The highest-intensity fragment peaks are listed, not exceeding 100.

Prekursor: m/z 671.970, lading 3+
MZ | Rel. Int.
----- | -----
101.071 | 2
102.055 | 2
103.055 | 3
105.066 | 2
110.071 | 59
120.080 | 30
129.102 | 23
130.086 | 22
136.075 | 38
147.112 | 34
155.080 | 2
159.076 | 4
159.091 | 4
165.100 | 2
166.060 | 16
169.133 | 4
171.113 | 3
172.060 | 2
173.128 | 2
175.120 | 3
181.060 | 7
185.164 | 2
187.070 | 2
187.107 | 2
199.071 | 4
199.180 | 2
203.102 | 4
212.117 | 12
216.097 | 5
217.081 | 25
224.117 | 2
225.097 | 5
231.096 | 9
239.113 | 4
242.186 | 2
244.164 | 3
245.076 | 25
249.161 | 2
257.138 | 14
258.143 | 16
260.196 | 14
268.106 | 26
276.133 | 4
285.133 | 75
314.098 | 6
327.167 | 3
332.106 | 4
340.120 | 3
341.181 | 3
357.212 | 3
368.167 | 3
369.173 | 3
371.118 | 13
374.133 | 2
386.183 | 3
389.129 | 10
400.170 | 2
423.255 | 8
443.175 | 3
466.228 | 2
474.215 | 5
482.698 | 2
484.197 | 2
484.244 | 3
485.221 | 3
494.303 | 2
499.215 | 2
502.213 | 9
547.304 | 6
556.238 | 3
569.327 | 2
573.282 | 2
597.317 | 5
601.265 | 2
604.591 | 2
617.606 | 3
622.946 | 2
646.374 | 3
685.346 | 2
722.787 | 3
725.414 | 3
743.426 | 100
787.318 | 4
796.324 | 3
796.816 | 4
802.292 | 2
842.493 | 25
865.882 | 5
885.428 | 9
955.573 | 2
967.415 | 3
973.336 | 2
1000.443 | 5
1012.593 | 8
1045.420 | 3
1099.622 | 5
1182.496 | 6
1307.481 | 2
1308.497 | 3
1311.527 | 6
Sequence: FHTEFQSHDAEFDYLK [99%]
Modified residues: none | Chemical formula: C93H124N22O29 | Backbone bonds with an ion: 9 of 15 | Source protein: Protein phosphatase PP2A regulatory subunit B (DASC09_053790, A0AAV5QU64) | Protein positions: 73-88 | Measured neutral mass: 2012.888 Da | Order not shown by the fragments: E4-H8, A10-E11, F12-D13
Fragment matches: 147.112 y1, 260.196 y2, 423.255 y3, 685.346 y5, 885.428 y7, 1000.443 y8, 622.946 y15+++, 285.133 b2, 386.183 b3, 796.324 b13++, 129.102 y1-H2O, 130.086 y1-NH3, 242.186 y2-H2O, 368.167 b3-H2O, 499.215 b8-NH3++, 556.238 b9-H2O++, 1182.496 b10-H2O, 1311.527 b11-H2O, 787.318 b13-H2O++, 257.138 a2, 101.071 Q immonium, 102.055 E immonium, 110.071 H immonium, 120.080 F immonium, 136.075 Y immonium

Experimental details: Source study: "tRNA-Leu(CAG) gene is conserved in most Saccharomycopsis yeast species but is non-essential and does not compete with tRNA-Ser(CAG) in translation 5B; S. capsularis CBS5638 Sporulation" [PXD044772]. The sample derives from Saccharomycopsis capsularis. Conditions of this sample: strain: CBS5638; material: cells; treatment: sporulation; time: 24 days; medium: YM agar. The digesting enzyme was trypsin. The mass spectrometer was Q Exactive. Charge deconvolution was applied to those fragments whose charge was readable.